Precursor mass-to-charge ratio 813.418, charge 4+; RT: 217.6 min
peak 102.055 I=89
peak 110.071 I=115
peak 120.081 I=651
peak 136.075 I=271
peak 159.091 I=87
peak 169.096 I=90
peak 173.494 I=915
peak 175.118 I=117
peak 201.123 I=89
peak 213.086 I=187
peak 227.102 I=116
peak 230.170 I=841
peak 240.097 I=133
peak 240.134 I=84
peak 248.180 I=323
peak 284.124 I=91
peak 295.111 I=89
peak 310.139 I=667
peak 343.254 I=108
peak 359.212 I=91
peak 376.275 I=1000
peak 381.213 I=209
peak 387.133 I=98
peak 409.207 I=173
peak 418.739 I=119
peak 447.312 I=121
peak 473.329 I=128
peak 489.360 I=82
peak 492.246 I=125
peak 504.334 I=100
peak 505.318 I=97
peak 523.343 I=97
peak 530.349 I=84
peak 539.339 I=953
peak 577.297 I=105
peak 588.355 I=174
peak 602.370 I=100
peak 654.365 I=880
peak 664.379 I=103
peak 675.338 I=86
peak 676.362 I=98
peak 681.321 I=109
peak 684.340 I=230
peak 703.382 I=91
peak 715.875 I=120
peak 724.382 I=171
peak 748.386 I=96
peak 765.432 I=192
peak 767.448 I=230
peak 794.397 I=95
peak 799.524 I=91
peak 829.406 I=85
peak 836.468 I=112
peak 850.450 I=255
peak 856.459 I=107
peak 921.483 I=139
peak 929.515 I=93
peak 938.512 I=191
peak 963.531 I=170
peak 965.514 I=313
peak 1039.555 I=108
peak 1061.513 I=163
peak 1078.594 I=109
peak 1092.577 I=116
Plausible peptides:
1. FSK[+229.1629]EEIEQM[+15.9949]FAAFPPDVTGNLDYK[+229.1629] (0.90)
PTMs: a TMT 6/10/11-plex tag on K3, oxidation on M9 and a TMT 6/10/11-plex tag on K24; Measured neutral mass: 3249.643 Da
Marked peaks: y1 = 376.275, y2 = 539.339, y3 = 654.365, tag ion = 230.170, int. PPD = 310.139, immonium F = 120.081, immonium Y = 136.075, b5 = 850.450, b9²⁺ = 684.340, y4 = 767.448, y6 = 938.512, int. PD = 213.086, int. PPDV = 409.207, y11²⁺ = 724.382, b6 = 963.531, y6-NH3 = 921.483, y11-NH3²⁺ = 715.875, b7 = 1092.577, y7 = 1039.555, int. SK[+229.1629]EE = 703.382, int. M[+15.9949]F = 295.111, int. VT = 201.123, immonium E = 102.055, b9-H2O²⁺ = 675.338

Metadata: Sampled organism(s): Sus scrofa domesticus. Sample details: strain: Large White; material: myocardial tissue. The proteins were cleaved with trypsin. Precursors were fragmented using HCD; instrument: Orbitrap Fusion.